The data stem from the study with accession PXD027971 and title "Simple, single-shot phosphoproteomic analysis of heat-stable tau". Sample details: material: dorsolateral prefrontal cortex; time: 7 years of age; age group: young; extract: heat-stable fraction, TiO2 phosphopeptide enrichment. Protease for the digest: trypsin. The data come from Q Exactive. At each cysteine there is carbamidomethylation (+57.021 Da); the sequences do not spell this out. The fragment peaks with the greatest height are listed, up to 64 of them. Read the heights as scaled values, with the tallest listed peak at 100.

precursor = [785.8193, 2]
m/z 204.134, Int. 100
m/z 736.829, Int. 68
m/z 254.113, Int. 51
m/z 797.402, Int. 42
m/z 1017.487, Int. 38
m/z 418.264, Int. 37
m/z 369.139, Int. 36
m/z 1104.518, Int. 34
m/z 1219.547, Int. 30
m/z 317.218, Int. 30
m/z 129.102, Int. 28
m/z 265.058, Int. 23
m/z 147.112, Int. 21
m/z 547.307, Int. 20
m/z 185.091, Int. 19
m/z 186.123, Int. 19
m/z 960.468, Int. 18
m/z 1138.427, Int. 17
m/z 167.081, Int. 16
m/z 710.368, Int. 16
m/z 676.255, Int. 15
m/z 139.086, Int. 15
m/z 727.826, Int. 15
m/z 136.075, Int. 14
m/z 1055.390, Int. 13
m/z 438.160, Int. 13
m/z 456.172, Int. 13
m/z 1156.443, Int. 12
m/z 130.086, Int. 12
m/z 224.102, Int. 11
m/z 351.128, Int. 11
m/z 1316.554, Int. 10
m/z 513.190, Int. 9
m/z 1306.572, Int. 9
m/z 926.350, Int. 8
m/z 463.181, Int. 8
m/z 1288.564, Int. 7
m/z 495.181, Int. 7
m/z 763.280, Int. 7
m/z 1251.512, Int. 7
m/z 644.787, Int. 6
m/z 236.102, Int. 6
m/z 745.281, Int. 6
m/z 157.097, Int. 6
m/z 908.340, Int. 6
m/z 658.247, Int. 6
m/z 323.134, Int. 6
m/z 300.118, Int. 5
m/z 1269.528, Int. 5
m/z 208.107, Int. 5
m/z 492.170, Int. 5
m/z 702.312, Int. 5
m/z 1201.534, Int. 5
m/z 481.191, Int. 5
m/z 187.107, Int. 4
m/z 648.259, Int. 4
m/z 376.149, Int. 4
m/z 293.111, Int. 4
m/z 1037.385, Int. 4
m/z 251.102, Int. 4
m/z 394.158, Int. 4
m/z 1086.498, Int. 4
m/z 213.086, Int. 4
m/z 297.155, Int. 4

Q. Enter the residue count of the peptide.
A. 14 amino acid residues.

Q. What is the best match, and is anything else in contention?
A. S[Phospho]PSDSGYSYETIGK
Match confidence: fairly confident
Not ruled out: nothing close

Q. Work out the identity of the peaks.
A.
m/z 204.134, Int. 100 y2
m/z 736.829, Int. 68 parent-H3PO4^2
m/z 254.113, Int. 51 b3-H3PO4
m/z 797.402, Int. 42 y7
m/z 1017.487, Int. 38 y9
m/z 418.264, Int. 37 y4
m/z 369.139, Int. 36 b4-H3PO4
m/z 1104.518, Int. 34 y10
m/z 1219.547, Int. 30 y11
m/z 317.218, Int. 30 y3
m/z 129.102, Int. 28 y1-H2O
m/z 265.058, Int. 23 b2
m/z 147.112, Int. 21 y1
m/z 547.307, Int. 20 y5
m/z 185.091, Int. 19 PS internal
m/z 186.123, Int. 19 y2-H2O
m/z 960.468, Int. 18 y8
m/z 1138.427, Int. 17 unassigned
m/z 167.081, Int. 16 b2-H3PO4
m/z 710.368, Int. 16 y6
m/z 676.255, Int. 15 b7-H3PO4
m/z 139.086, Int. 15 unassigned
m/z 727.826, Int. 15 unassigned
m/z 136.075, Int. 14 immonium Y
m/z 1055.390, Int. 13 b10-H3PO4
m/z 438.160, Int. 13 unassigned
m/z 456.172, Int. 13 b5-H3PO4
m/z 1156.443, Int. 12 b11-H3PO4
m/z 130.086, Int. 12 y1-NH3
m/z 224.102, Int. 11 unassigned
m/z 351.128, Int. 11 unassigned
m/z 1316.554, Int. 10 unassigned
m/z 513.190, Int. 9 b6-H3PO4
m/z 1306.572, Int. 9 y12
m/z 926.350, Int. 8 b9-H3PO4
m/z 463.181, Int. 8 unassigned
m/z 1288.564, Int. 7 y12-H2O
m/z 495.181, Int. 7 unassigned
m/z 763.280, Int. 7 b8-H3PO4
m/z 1251.512, Int. 7 unassigned
m/z 644.787, Int. 6 y12-H2O^2
m/z 236.102, Int. 6 unassigned
m/z 745.281, Int. 6 unassigned
m/z 157.097, Int. 6 PS-CO internal
m/z 908.340, Int. 6 unassigned
m/z 658.247, Int. 6 unassigned
m/z 323.134, Int. 6 unassigned
m/z 300.118, Int. 5 PSD internal
m/z 1269.528, Int. 5 b12-H3PO4
m/z 208.107, Int. 5 unassigned
m/z 492.170, Int. 5 unassigned
m/z 702.312, Int. 5 y13^2
m/z 1201.534, Int. 5 y11-H2O
m/z 481.191, Int. 5 SYET internal
m/z 187.107, Int. 4 y2-NH3
m/z 648.259, Int. 4 unassigned
m/z 376.149, Int. 4 YET-H2O internal
m/z 293.111, Int. 4 YE internal
m/z 1037.385, Int. 4 unassigned
m/z 251.102, Int. 4 YS internal
m/z 394.158, Int. 4 YET internal
m/z 1086.498, Int. 4 y10-H2O
m/z 213.086, Int. 4 unassigned
m/z 297.155, Int. 4 unassigned

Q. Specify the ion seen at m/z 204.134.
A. That peak, m/z 204.134, is y2: the last 2 residues (GK), charge 1+.